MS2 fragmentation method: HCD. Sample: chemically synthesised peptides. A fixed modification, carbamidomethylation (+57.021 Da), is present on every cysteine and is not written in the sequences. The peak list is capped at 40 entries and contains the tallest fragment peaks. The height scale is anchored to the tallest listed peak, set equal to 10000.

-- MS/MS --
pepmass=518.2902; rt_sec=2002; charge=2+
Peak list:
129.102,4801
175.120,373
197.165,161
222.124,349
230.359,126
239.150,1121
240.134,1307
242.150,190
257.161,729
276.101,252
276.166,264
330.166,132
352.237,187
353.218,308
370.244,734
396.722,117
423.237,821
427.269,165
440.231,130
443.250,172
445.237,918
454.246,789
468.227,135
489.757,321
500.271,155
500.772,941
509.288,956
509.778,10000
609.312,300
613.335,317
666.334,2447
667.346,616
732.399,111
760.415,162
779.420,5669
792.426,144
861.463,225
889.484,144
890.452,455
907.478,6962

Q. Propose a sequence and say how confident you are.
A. KQLGWFTR
Conf.: 0.99

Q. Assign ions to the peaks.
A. 175.120 -> y1, 239.150 -> b2-H2O, 240.134 -> b2-NH3, 242.150 -> internal QL, 257.161 -> b2, 276.166 -> y2, 352.237 -> b3-H2O, 353.218 -> b3-NH3, 370.244 -> b3, 423.237 -> y3, 427.269 -> b4, 445.237 -> y7-H2O 2+, 454.246 -> y7 2+, 509.288 -> prec-H2O 2+, 509.778 -> prec-NH3 2+, 609.312 -> y4, 613.335 -> b5, 666.334 -> y5, 760.415 -> b6, 779.420 -> y6, 861.463 -> b7, 889.484 -> y7-H2O, 890.452 -> y7-NH3, 907.478 -> y7

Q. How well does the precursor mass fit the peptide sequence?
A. The error is -0.3 ppm, given a calculated m/z of 518.2904.

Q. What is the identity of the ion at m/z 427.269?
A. m/z 427.269: b4, the first 4 residues (KQLG), charge 1+.

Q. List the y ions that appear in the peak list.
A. y1, y2, y3, y4, y5, y6 and y7.